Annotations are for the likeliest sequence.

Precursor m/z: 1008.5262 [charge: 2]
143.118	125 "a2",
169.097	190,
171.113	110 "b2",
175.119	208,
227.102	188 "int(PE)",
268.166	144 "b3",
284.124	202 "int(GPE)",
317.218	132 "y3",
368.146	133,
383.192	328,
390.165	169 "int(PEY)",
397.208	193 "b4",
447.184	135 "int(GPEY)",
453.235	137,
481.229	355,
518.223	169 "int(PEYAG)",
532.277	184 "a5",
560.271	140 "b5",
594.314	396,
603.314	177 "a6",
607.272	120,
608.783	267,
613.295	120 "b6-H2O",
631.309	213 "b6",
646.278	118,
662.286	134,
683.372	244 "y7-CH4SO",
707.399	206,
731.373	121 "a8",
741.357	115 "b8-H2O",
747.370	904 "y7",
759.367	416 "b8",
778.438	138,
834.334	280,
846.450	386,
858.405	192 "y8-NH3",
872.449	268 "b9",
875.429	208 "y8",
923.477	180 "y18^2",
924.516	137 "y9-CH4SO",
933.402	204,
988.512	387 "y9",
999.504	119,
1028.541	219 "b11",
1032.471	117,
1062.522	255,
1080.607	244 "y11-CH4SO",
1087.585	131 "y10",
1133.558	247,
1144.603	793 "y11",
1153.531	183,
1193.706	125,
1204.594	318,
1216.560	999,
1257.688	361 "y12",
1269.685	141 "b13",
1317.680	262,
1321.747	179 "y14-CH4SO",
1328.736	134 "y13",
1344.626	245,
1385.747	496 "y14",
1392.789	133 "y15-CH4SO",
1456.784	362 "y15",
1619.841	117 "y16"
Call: IGPEYAGALGVLQPM(+15.99)ADGLK
Estimated confidence: almost certain
Modified residues: oxidation on M15
Molecular formula: C90H146N22O28S
Calculated monoisotopic mass: 2015.0398 Da
Mass error: -1.0 ppm
Explained intensity: 58%
Measured neutral mass: 2015.038 Da
Order not shown by the fragments: I1-G2, P14-D17, G18-K20

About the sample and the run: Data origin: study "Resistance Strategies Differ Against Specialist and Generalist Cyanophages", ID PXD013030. The proteins were cleaved with trypsin. The fragmentation method was HCD, and the measurements were made on Q Exactive.